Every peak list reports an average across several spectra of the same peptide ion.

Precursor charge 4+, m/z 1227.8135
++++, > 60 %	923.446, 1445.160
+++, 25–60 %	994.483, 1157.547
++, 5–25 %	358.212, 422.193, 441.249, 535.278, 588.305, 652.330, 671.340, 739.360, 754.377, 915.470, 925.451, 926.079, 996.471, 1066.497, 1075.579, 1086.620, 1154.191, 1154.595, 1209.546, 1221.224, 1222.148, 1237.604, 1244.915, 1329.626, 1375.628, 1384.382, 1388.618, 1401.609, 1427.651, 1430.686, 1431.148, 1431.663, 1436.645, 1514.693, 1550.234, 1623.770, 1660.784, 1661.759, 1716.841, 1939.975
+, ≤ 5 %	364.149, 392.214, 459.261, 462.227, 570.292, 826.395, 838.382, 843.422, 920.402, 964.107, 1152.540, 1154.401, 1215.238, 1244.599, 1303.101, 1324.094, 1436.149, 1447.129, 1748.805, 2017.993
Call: FHHISTDEVYGDLPHPDEVN[Deamidated]N[Deamidated]TEELPLFTETTAYAPSSPYSASK
Match confidence: 90%
Calculated mass: 4907.2250 Da | Explained intensity: 47% | Bonds covered: 19 of 43 | Source protein: dTDP-glucose 4,6-dehydratase 1 (rfbB, P37759) | Location: 128-171
Marked peaks: {"358.212": "PLF internal", "392.214": "y4", "422.193": "b3", "459.261": "PLFT internal", "462.227": "y9++", "535.278": "b4", "588.305": "PLFTE internal", "652.330": "y6", "739.360": "y7", "826.395": "y8", "838.382": "b7", "923.446": "y9", "994.483": "y10", "1066.497": "b9", "1157.547": "y11", "1303.101": "y24++", "1329.626": "y13", "1401.609": "b12", "1430.686": "y14", "1514.693": "b13", "1660.784": "y16", "1748.805": "b15", "2017.993": "y19"}

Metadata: organism=Escherichia coli. The experiment used HCD for fragmentation.